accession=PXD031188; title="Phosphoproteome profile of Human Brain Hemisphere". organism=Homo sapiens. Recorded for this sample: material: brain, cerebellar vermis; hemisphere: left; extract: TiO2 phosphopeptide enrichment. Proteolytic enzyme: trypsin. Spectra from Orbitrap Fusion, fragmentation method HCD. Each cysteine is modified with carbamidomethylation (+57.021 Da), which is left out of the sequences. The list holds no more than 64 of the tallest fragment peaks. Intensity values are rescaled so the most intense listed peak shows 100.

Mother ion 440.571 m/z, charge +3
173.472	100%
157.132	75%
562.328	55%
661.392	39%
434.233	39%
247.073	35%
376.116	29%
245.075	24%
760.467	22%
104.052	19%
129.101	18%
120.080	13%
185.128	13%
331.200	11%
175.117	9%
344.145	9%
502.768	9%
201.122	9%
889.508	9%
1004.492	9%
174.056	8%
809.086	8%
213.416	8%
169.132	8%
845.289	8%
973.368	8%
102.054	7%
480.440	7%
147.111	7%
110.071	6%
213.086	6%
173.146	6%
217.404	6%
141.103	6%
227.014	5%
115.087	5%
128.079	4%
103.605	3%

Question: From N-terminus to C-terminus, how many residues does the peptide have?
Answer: Number of residues: 12.

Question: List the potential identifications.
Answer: ALMDEVVKATSR (99%)

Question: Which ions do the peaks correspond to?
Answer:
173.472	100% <unknown>
157.132	75% <a2>
562.328	55% <y5>
661.392	39% <y6>
434.233	39% <y4>
247.073	35% <internal MD>
376.116	29% <internal MDE>
245.075	24% <internal DE>
760.467	22% <y7>
104.052	19% <imm M>
129.101	18% <unknown>
120.080	13% <unknown>
185.128	13% <b2>
331.200	11% <y6 2+>
175.117	9% <y1>
344.145	9% <internal DEV>
502.768	9% <y9 2+>
201.122	9% <unknown>
889.508	9% <y8>
1004.492	9% <unknown>
174.056	8% <unknown>
809.086	8% <unknown>
213.416	8% <unknown>
169.132	8% <unknown>
845.289	8% <unknown>
973.368	8% <unknown>
102.054	7% <imm E>
480.440	7% <unknown>
147.111	7% <unknown>
110.071	6% <unknown>
213.086	6% <unknown>
173.146	6% <unknown>
217.404	6% <unknown>
141.103	6% <unknown>
227.014	5% <unknown>
115.087	5% <unknown>
128.079	4% <unknown>
103.605	3% <unknown>

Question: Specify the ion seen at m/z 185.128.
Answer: That peak, m/z 185.128, is b2: the first 2 residues (AL), charge 1+.

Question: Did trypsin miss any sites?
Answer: 1, namely after K8.

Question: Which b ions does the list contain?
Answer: b2.